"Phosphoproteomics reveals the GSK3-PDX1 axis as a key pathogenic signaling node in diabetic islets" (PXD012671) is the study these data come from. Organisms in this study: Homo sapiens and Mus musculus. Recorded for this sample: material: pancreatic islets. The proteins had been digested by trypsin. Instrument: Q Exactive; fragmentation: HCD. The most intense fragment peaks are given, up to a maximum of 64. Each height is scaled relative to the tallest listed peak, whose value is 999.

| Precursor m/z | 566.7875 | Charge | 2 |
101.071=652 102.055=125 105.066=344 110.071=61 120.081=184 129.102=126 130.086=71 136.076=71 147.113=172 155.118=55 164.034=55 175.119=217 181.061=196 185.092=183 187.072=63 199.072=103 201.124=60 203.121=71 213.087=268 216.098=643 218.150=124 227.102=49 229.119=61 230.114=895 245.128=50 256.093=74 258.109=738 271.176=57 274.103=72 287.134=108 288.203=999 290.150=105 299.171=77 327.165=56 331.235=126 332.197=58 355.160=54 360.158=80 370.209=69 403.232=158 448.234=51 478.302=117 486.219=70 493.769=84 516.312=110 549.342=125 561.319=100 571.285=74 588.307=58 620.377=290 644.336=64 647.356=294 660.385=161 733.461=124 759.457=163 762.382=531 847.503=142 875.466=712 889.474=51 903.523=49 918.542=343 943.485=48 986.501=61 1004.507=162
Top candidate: [Carbamidomethyl]-AEIDMLDIR (probable, 85%) or another sequence or form (outside chance, 15%)
Modified residues: carbamidomethylation on the N-terminus | Calculated mass: 1131.5594 Da | Mass error: +0.9 ppm | Bonds covered: 8 of 8 | Order not shown by the fragments: none
Matched peaks: 101.071 (a1), 102.055 (imm E), 175.119 (y1), 201.124 (int. ID-CO), 229.119 (int. ID), 230.114 (a2), 258.109 (b2), 271.176 (y2-NH3), 288.203 (y2), 360.158 (int. IDM), 403.232 (y3), 486.219 (b4), 516.312 (y4), 647.356 (y5), 762.382 (y6), 875.466 (y7), 986.501 (y8-H2O), 1004.507 (y8)